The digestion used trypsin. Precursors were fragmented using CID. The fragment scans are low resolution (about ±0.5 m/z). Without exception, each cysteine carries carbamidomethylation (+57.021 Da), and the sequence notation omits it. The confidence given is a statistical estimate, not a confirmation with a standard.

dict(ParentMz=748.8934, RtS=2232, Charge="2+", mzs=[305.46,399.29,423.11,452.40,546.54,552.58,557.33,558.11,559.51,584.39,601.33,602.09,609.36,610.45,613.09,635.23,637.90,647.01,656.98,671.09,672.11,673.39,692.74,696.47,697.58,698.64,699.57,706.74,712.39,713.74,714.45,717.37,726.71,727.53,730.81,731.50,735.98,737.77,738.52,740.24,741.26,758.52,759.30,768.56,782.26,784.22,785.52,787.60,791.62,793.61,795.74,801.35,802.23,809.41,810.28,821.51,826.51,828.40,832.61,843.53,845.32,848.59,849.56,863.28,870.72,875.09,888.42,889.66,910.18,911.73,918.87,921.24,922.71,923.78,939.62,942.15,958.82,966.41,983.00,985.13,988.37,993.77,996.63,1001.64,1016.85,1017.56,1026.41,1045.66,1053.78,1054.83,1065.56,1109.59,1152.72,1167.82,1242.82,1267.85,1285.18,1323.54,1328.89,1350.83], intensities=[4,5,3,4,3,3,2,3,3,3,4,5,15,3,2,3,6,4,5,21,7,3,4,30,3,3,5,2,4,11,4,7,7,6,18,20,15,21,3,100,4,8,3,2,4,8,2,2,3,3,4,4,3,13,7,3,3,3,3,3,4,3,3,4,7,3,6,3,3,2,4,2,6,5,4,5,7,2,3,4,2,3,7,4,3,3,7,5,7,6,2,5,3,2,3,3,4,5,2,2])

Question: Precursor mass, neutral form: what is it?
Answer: By the relation M = (m/z − 1.00728) × 2, M is 1495.772 Da.

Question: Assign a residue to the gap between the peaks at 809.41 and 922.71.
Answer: The gap comes to 113.30. The residue that fits is leucine or isoleucine (L/I), residue mass 113.08.

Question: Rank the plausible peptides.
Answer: QTDVMIISGYLTR (near certain)

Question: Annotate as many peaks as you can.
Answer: y(5) 609.36, y(6) 696.47, y(7) 809.41, y(8) 922.71, y(9) 1053.78, y(10) 1152.72, y(11) 1267.85, b(7) 801.35, b(8) 888.42, y(12)-H2O 1350.83, b(5)-H2O 557.33, parent-H2O 2+ 740.24, y(5) iso1 610.45, y(6) iso1 697.58, y(7) iso1 810.28

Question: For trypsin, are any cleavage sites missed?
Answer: Missed sites: 0.